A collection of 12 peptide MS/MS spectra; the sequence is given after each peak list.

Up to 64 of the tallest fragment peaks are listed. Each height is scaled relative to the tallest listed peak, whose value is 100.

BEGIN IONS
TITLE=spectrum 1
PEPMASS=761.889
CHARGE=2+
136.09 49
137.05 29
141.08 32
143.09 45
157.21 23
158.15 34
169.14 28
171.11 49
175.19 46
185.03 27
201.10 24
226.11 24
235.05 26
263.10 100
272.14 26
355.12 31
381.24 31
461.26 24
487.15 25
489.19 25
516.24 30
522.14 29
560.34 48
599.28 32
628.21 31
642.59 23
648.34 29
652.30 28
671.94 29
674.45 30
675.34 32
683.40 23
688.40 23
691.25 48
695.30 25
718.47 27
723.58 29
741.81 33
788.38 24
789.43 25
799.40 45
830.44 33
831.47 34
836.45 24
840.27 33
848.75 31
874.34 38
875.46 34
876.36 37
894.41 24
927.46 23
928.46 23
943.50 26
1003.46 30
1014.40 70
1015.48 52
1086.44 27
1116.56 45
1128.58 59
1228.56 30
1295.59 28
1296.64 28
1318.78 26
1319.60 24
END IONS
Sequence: INPALSQFGTTMSR - fairly confident
Measured neutral mass: 1521.763 Da
Marked peaks:
m/z 1014.40: y9+
m/z 1015.48: y9+ M+1
m/z 175.19: y1+
m/z 799.40: y7+
m/z 648.34: y12++
m/z 1296.64: y12+ M+1
m/z 652.30: y6+
m/z 1295.59: y12+
m/z 157.21: y1-H2O+
m/z 928.46: b9+
m/z 927.46: y8+

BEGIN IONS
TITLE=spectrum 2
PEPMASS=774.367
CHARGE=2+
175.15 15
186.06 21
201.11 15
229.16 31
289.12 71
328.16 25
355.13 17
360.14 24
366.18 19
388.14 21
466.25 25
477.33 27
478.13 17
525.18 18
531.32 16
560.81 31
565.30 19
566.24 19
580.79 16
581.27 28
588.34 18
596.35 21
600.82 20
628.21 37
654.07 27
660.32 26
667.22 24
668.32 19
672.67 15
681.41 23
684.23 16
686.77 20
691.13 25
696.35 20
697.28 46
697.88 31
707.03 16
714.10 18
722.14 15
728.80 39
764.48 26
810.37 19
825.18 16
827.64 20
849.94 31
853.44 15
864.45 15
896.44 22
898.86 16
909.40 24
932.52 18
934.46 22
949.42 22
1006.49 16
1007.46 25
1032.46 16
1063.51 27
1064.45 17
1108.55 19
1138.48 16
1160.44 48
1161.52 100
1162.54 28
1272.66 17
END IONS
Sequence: SSNVPGGPGQAMNFGK - confident
Measured neutral mass: 1546.719 Da
Marked peaks:
m/z 289.12: b3+
m/z 1160.44: y12+
m/z 581.27: b7-H2O+
m/z 1063.51: y11+
m/z 360.14: a4+
m/z 667.22: y6+
m/z 949.42: y9+
m/z 934.46: b11-H2O+
m/z 388.14: b4+
m/z 596.35: y5+
m/z 186.06: y2-H2O+
m/z 696.35: b8+
m/z 525.18: b6-NH3+
m/z 1064.45: y11+ M+1
m/z 580.79: y12++
m/z 1006.49: y10+
m/z 175.15: b2+

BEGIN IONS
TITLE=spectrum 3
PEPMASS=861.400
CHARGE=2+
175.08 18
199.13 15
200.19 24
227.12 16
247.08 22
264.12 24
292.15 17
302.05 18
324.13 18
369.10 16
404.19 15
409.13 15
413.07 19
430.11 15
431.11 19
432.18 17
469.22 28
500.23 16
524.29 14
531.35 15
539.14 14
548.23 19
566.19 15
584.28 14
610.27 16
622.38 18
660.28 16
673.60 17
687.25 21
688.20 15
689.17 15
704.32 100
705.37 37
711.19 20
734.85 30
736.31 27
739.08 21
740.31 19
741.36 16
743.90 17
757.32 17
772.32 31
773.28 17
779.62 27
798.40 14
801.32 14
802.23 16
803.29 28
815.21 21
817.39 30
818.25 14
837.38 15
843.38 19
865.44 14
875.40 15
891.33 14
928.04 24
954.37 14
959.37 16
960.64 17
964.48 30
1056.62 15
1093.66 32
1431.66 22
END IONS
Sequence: QYSSYEFLPFGGGNR - fairly confident
Measured neutral mass: 1720.785 Da
Marked peaks:
m/z 704.32: y7+
m/z 705.37: y7+ M+1
m/z 1093.66: y10+
m/z 817.39: y8+
m/z 964.48: y9+
m/z 264.12: a2+
m/z 687.25: y7-NH3+
m/z 175.08: y1+
m/z 292.15: b2+
m/z 409.13: y8++
m/z 818.25: y8+ M+1

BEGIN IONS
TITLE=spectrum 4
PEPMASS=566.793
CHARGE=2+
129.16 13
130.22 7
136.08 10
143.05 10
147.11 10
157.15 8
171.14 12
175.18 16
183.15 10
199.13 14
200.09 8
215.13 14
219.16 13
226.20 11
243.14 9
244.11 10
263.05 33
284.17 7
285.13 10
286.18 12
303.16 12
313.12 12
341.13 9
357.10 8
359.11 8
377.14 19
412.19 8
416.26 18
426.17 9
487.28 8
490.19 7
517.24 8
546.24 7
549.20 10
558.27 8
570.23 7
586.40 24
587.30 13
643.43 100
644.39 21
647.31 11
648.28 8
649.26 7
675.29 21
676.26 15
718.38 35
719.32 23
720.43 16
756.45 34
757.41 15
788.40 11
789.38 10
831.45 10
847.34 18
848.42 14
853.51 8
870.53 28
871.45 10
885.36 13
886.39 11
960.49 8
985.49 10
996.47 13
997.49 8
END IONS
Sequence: M[+15.9949]DNLGGIIQR - confident
Measured neutral mass: 1131.571 Da
Marked peaks:
m/z 643.43: y6+
m/z 756.45: y7+
m/z 263.05: b2+
m/z 870.53: y8+
m/z 586.40: y5+
m/z 644.39: y6+ M+1
m/z 377.14: b3+
m/z 416.26: y3+
m/z 175.18: y1+
m/z 757.41: y7+ M+1
m/z 286.18: y2-NH3+
m/z 303.16: y2+
m/z 985.49: y9+
m/z 871.45: y8+ M+1
m/z 359.11: b3-H2O+
m/z 853.51: y8-NH3+
m/z 157.15: y1-H2O+
m/z 490.19: b4+

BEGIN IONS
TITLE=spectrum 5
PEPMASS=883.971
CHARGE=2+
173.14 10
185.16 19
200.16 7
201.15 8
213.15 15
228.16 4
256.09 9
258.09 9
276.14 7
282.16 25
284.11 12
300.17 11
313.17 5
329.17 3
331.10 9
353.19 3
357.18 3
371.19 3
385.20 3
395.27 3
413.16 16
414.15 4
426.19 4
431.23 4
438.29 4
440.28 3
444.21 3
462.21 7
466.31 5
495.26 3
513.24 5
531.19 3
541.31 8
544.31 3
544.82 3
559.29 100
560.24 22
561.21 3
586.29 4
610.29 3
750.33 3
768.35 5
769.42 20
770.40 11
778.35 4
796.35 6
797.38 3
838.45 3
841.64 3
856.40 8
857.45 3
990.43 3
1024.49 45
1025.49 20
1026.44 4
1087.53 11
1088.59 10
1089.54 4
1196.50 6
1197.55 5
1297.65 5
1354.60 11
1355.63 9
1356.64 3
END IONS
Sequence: VISIGTGDPASPIPWEK - confident
Measured neutral mass: 1765.927 Da
Marked peaks:
m/z 559.29: y4+
m/z 1024.49: y9+
m/z 282.16: b3-H2O+
m/z 560.24: y4+ M+1
m/z 1025.49: y9+ M+1
m/z 769.42: y6+
m/z 185.16: a2+
m/z 413.16: b4+
m/z 213.15: b2+
m/z 1354.60: y13+
m/z 300.17: b3+
m/z 770.40: y6+ M+1
m/z 258.09: y2-H2O+
m/z 1355.63: y13+ M+1
m/z 856.40: y7+
m/z 541.31: y4-H2O+
m/z 276.14: y2+
m/z 462.21: y3+
m/z 1196.50: y11+
m/z 1197.55: y11+ M+1
m/z 1297.65: y12+
m/z 414.15: b4+ M+1
m/z 395.27: b4-H2O+
m/z 857.45: y7+ M+1
m/z 444.21: y3-H2O+
m/z 610.29: b7-H2O+
m/z 838.45: y7-H2O+
m/z 385.20: a4+

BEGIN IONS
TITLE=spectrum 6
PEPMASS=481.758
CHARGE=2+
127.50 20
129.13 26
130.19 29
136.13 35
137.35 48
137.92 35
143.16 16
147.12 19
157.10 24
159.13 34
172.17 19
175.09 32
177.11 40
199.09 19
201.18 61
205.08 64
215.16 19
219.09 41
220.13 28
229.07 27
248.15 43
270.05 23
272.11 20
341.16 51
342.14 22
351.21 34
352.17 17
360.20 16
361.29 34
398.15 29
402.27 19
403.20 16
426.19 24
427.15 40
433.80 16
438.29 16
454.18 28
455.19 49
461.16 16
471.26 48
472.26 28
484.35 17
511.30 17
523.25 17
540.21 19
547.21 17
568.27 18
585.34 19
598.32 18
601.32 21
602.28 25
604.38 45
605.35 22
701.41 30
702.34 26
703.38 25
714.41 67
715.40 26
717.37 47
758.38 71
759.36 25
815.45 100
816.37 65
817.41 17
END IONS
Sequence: FGGPGWITK - confident
Measured neutral mass: 961.501 Da
Marked peaks:
m/z 815.45: y8+
m/z 758.38: y7+
m/z 205.08: b2+
m/z 341.16: b4-H2O+
m/z 604.38: y5+
m/z 248.15: y2+
m/z 177.11: a2+
m/z 159.13: imm(W)
m/z 351.21: y6++
m/z 361.29: y3+
m/z 701.41: y6+
m/z 398.15: b5-H2O+
m/z 129.13: y1-H2O+
m/z 759.36: y7+ M+1
m/z 602.28: b6+
m/z 605.35: y5+ M+1
m/z 147.12: y1+
m/z 547.21: y4+

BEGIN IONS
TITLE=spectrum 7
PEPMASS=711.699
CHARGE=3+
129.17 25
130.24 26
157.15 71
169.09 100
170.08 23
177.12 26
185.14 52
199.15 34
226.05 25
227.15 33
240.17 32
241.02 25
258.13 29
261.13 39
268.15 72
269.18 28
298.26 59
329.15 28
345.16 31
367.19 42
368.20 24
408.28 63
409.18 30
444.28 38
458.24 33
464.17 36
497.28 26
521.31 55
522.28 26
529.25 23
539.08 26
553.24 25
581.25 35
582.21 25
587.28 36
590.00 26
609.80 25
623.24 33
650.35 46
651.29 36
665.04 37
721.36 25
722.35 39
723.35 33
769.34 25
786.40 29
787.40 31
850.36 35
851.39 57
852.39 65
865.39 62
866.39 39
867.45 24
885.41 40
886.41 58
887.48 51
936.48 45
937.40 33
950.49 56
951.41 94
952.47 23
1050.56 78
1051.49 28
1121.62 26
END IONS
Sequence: AIILQEQGNTEASQELFNK - confident
Measured neutral mass: 2132.075 Da
Marked peaks:
m/z 157.15: a2+
m/z 408.28: y3+
m/z 865.39: y7+
m/z 298.26: b3+
m/z 521.31: y4+
m/z 185.14: b2+
m/z 650.35: y5+
m/z 936.48: y8+
m/z 261.13: y2+
m/z 866.39: y7+ M+1
m/z 937.40: y8+ M+1
m/z 522.28: y4+ M+1
m/z 129.17: y1-H2O+

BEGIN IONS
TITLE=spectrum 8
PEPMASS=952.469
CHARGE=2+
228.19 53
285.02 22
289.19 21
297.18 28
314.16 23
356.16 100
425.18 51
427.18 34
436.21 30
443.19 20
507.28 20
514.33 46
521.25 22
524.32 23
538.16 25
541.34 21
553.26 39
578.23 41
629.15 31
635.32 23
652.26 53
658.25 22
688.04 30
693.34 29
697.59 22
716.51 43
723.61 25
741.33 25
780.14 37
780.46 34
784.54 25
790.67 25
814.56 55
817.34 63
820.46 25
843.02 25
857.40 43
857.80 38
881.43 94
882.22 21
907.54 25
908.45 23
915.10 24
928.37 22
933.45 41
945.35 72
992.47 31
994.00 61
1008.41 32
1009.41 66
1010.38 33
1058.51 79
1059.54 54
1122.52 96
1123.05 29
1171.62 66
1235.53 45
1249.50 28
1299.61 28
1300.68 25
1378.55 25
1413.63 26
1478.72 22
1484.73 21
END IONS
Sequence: VQQANQILQTSDAAM[+15.9949]NR - confident
Measured neutral mass: 1902.923 Da
Marked peaks:
m/z 356.16: b3+
m/z 1122.52: y10+
m/z 881.43: y8+
m/z 1009.41: y9+
m/z 652.26: b6-NH3+
m/z 228.19: b2+
m/z 1235.53: y11+
m/z 578.23: y5+
m/z 780.46: y7+
m/z 427.18: b4+
m/z 1010.38: y9+ M+1
m/z 436.21: y3+
m/z 693.34: y6+
m/z 524.32: b5-NH3+
m/z 541.34: b5+
m/z 289.19: y2+
m/z 507.28: y4+

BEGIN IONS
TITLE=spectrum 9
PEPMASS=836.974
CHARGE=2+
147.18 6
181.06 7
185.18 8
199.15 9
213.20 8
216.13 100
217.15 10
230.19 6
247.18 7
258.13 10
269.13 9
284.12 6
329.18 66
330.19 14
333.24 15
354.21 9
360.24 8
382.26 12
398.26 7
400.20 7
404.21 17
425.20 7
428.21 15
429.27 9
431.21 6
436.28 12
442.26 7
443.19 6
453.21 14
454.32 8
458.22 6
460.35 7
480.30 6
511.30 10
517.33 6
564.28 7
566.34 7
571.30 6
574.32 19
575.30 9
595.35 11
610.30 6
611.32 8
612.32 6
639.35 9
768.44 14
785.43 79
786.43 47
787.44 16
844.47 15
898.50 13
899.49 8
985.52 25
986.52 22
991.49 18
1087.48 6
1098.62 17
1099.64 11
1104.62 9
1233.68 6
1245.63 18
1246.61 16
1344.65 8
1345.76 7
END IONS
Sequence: SQIVFLSLPNGLAWK - confident
Measured neutral mass: 1671.933 Da
Marked peaks:
m/z 216.13: b2+
m/z 785.43: y7+
m/z 329.18: b3+
m/z 786.43: y7+ M+1
m/z 985.52: y9+ or b9+
m/z 574.32: y5+
m/z 1245.63: y11+
m/z 404.21: y3+
m/z 1098.62: y10+
m/z 1246.61: y11+ M+1
m/z 428.21: b4+
m/z 333.24: y2+
m/z 768.44: y7-NH3+
m/z 898.50: y8+
m/z 1099.64: b10+
m/z 575.30: b5+
m/z 199.15: b2-NH3+
m/z 1344.65: y12+
m/z 899.49: y8+ M+1
m/z 1345.76: y12+ M+1
m/z 400.20: a4+
m/z 147.18: y1+
m/z 517.33: y4+

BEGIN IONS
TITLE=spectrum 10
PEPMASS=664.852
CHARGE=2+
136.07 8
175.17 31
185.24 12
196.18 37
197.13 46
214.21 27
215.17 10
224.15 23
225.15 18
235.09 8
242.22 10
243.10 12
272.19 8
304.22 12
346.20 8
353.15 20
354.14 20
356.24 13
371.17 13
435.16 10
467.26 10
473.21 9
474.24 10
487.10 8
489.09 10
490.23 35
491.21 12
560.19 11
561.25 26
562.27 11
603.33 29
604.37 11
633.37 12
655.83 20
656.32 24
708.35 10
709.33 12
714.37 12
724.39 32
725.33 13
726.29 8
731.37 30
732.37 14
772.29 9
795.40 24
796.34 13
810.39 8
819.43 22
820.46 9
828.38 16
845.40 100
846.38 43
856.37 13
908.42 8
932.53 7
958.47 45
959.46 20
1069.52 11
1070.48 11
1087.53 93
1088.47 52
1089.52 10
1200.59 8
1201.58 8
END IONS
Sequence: QLEINQIWER - confident
Measured neutral mass: 1327.689 Da
Marked peaks:
m/z 845.40: y6+
m/z 1087.53: y8+
m/z 1088.47: y8+ M+1
m/z 958.47: y7+
m/z 846.38: y6+ M+1
m/z 490.23: y3+
m/z 175.17: y1+
m/z 731.37: y5+
m/z 603.33: y4+
m/z 214.21: a2+
m/z 224.15: b2-H2O+
m/z 959.46: y7+ M+1
m/z 655.83: precursor-H2O++
m/z 353.15: b3-H2O+
m/z 828.38: y6-NH3+
m/z 732.37: y5+ M+1
m/z 371.17: b3+
m/z 714.37: y5-NH3+
m/z 709.33: b6-NH3+
m/z 491.21: y3+ M+1
m/z 304.22: y2+
m/z 1069.52: y8-H2O+
m/z 604.37: y4+ M+1
m/z 242.22: b2+
m/z 708.35: b6-H2O+
m/z 467.26: b4-NH3+
m/z 473.21: y3-NH3+
m/z 1200.59: y9+
m/z 1201.58: y9+ M+1

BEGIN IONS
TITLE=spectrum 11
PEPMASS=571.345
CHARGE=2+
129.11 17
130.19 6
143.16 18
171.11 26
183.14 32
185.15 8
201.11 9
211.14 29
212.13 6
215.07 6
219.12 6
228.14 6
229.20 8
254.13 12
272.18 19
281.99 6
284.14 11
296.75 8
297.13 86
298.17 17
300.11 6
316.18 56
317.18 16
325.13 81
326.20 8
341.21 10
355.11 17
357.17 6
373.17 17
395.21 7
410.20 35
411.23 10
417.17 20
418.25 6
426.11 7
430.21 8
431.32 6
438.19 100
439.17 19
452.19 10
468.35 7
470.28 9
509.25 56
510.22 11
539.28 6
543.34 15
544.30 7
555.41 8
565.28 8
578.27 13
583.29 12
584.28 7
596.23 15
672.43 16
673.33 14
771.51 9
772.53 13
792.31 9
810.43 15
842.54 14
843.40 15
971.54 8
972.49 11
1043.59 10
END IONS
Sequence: VAEAVELLGLK - fairly confident
Measured neutral mass: 1140.675 Da
Marked peaks:
m/z 171.11: b2+
m/z 272.18: a3+
m/z 143.16: a2+
m/z 129.11: y1-H2O+
m/z 672.43: y6+
m/z 317.18: y3+
m/z 543.34: y5+
m/z 842.54: y8+
m/z 452.19: b5-H2O+
m/z 470.28: b5+
m/z 771.51: y7+
m/z 971.54: y9+
m/z 430.21: y4+
m/z 544.30: y5+ M+1
m/z 300.11: b3+

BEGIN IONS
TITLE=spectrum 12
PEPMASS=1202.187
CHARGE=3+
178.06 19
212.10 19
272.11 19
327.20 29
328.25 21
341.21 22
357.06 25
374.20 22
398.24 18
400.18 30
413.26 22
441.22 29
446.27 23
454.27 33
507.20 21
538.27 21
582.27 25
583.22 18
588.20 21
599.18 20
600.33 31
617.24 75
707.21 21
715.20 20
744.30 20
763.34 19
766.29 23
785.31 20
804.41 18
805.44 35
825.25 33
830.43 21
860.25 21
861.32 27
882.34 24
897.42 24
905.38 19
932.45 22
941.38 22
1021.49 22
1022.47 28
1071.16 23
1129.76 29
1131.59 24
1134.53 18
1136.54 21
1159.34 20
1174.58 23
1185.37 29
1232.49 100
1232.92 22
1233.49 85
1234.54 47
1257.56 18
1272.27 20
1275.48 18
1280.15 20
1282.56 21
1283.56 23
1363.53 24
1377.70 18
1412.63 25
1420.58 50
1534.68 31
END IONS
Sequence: EAGDDEAHPMDEDFIQALSLGMPNC[+57.0215]GGMGIGVDR - fairly confident
Measured neutral mass: 3603.539 Da
Marked peaks:
m/z 1232.49: y12+
m/z 617.24: b6+
m/z 1420.58: y14+
m/z 825.25: b8+
m/z 861.32: y9+
m/z 1363.53: y13+
m/z 446.27: y4+
m/z 1283.56: b24-H2O++
m/z 413.26: b8++
m/z 374.20: y7++
m/z 1021.49: y10+
m/z 707.21: b13++
m/z 599.18: b6-H2O+
m/z 1159.34: y33+++
m/z 272.11: y2-H2O+
m/z 804.41: y8+

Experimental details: The sample was sourced from Trichodesmium erythraeum IMS101. Experimental condition: strain: IMS101. Protease for the digest: trypsin. Recorded on Orbitrap Fusion. Low-resolution MS/MS; allow 0.5 m/z on fragment masses.